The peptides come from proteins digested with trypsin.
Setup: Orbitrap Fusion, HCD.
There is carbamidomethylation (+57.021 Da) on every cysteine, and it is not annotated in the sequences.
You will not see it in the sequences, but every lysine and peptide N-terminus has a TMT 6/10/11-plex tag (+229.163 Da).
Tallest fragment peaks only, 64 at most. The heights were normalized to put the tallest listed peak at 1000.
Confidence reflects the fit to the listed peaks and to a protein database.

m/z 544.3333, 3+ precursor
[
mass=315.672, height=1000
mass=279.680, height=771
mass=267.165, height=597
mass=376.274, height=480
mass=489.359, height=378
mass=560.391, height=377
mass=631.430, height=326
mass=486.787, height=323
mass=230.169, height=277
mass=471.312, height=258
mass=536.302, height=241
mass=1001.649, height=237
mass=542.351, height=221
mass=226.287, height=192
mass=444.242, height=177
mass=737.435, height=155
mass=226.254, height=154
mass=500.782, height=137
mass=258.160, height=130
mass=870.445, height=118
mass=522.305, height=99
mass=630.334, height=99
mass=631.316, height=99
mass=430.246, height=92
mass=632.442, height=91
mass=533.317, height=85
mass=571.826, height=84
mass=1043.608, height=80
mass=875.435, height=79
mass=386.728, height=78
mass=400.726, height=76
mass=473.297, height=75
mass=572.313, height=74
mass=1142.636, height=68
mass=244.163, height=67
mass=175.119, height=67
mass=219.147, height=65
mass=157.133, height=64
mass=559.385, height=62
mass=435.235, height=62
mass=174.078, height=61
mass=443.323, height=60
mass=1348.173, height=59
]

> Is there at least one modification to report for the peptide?
Affirmative: deamidation on N3.

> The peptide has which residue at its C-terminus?
It is lysine (K).

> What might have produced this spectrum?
{"ERN(deam)GLSLAALK": "99%"}

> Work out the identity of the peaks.
intact tag (230.169), b2++ (258.160), b3++ (315.672), y1+ (376.274), b5++ (400.726), b6-H2O++ (435.235), b6++ (444.242), y2+ (489.359), b7++ (500.782), b8++ (536.302), y3+ (560.391), b9++ (571.826), b3+ (630.334), y4+ (631.430), b6-NH3+ (870.445), y8+ (1001.649), b9+ (1142.636)

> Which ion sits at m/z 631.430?
The peak at m/z 631.430 is the ion y4+, which here means the last 4 residues (AALK), charge 1+.

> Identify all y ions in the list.
y1, y2, y3, y4 and y8.